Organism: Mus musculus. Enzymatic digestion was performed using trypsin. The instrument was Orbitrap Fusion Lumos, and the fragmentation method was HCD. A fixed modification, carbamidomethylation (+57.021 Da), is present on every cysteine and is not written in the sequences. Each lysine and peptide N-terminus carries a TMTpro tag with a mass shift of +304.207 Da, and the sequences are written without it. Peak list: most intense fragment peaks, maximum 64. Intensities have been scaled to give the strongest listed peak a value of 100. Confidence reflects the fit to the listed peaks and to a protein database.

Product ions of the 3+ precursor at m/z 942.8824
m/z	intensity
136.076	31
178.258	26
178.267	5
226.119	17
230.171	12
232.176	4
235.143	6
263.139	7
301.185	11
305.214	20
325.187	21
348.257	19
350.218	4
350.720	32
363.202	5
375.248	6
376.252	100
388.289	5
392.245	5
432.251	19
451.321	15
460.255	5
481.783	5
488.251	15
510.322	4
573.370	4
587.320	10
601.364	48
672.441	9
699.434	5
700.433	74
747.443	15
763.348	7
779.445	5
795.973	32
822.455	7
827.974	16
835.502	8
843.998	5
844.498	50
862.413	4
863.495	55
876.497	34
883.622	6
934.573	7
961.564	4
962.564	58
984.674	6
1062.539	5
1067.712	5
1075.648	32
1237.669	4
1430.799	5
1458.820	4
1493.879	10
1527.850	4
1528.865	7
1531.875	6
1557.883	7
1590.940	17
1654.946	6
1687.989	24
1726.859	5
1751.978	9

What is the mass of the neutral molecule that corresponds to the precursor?
Using (m/z − 1.00728) × 3, the mass is 2825.625 Da.

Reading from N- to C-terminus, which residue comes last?
The residue is lysine (K).

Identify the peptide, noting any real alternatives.
* APQVYVLPPPAEEM[Oxidation]TKK: 99%

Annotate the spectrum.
{"b1+": 376.252, "b4+": 700.433, "b6+": 962.564, "b5+": 863.495, "y10-CH4SO++": 844.498, "b3+": 601.364, "y10++": 876.497, "y9-CH4SO++": 795.973, "b7+": 1075.648, "immonium Y": 136.076, "y10-CH4SO+": 1687.989, "internal PQV": 325.187, "intact tag": 305.214, "a1+": 348.257, "y9-CH4SO+": 1590.940, "internal PQ": 226.119, "y9++": 827.974, "y1+": 451.321, "internal PQVY": 488.251, "y8-CH4SO++": 747.443, "y8-CH4SO+": 1493.879, "internal PQVYV": 587.320, "y10+": 1751.978, "a4+": 672.441, "a5+": 835.502, "a6+": 934.573, "y8+": 1557.883, "internal VY": 263.139, "y2+": 883.622, "y9+": 1654.946, "y3+": 984.674, "internal VY-CO": 235.143, "internal PPPA": 363.202, "y4-CH4SO+": 1067.712, "y8++": 779.445, "a3+": 573.370}

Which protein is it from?
Ig gamma-2A chain C region secreted form (P01864), residues 233 to 249 (not unique: other genes encoding it, 4).

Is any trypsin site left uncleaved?
missed=1; after K16.

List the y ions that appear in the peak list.
y1, y2, y3, y8, y9 and y10.

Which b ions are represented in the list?
b1, b3, b4, b5, b6 and b7.